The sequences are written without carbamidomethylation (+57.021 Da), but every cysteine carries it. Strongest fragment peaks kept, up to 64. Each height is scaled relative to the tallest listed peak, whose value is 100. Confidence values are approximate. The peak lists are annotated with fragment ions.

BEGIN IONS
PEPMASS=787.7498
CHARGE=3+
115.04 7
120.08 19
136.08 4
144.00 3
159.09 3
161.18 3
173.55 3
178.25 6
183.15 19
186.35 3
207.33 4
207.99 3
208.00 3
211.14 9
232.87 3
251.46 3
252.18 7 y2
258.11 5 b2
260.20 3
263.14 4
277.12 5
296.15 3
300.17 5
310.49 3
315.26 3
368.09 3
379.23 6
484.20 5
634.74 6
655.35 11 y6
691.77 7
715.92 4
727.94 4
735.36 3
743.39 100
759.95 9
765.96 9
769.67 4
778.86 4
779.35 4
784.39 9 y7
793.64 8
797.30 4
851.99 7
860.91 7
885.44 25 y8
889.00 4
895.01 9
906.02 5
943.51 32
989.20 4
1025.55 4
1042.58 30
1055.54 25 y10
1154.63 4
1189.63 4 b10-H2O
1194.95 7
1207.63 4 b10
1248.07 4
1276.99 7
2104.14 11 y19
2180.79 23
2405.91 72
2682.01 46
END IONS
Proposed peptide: EQTIEIK[+8.0142]EEVVGLTETSSQPK[+8.0142] (confidence 90%)
PTMs: a heavy SILAC label on K7 and a heavy SILAC label on K21; Chemical formula: C88[13C]12H169N21[15N]4O39; Precursor error: -0.8 ppm; Matched intensity: 15%; Backbone bonds with an ion: 7 of 20; Protein: B-lymphocyte antigen CD20 (MS4A1, P11836); Protein positions: 237-257; Protein's organism: Homo sapiens

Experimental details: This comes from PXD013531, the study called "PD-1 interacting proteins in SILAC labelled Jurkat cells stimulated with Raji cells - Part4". The sample was prepared from Homo sapiens. The sample: strain: Jurkat T cells with heavy-labelled Raji B cells; material: PD-1-OST affinity-purified complexes from cell lysate; extract: Strep-Tactin affinity purification. The sample was digested using trypsin. Measured on Orbitrap Fusion Lumos. Fragments with a clear isotope pattern were recalculated as singly charged ions.